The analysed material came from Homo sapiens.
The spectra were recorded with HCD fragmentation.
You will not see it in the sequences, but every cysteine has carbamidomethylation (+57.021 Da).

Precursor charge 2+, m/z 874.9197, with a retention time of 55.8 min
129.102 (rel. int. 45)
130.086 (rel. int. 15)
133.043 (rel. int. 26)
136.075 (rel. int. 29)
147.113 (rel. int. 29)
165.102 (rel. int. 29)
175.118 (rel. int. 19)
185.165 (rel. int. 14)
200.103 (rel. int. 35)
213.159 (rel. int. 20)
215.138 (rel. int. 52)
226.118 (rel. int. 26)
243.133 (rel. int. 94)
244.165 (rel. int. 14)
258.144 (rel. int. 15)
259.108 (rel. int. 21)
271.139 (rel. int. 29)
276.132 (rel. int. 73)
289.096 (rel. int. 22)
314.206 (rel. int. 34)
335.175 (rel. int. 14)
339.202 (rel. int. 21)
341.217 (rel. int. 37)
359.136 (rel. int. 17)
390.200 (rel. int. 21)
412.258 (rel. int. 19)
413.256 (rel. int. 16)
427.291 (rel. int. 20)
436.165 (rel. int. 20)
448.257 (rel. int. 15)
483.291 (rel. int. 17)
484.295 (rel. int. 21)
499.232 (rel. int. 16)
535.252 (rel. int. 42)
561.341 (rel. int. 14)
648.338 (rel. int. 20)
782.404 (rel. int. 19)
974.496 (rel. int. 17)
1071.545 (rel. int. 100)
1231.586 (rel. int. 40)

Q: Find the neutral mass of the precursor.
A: With 1.00728 as the proton mass, (m/z − 1.00728) × 2 = 1747.825 Da.

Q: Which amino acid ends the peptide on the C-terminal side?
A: K = lysine.

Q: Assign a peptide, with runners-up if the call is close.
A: LEFQCPTPQICVEK, 99%

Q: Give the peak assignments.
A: {"y1": 147.113, "y4": 535.252, "y5": 648.338, "y8": 974.496, "y9": 1071.545, "y10": 1231.586, "b2": 243.133, "b3": 390.200, "y1-H2O": 129.102, "y1-NH3": 130.086, "y2-H2O": 258.144, "a2": 215.138, "int. PQI": 339.202, "int. CPT": 359.136, "int. FQC": 436.165, "int. PQIC": 499.232, "imm C(cam)": 133.043}

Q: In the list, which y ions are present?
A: y1, y4, y5, y8, y9 and y10.

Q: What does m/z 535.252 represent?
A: The annotation at m/z 535.252 is y4, which stands for the last 4 residues (CVEK), charge 1+.

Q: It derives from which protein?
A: Choline transporter-like protein 2 (SLC44A2, Q8IWA5), residues 102 to 115.

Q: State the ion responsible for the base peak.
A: What appears at m/z 1071.545 is y9, namely the last 9 residues (PTPQICVEK), charge 1+.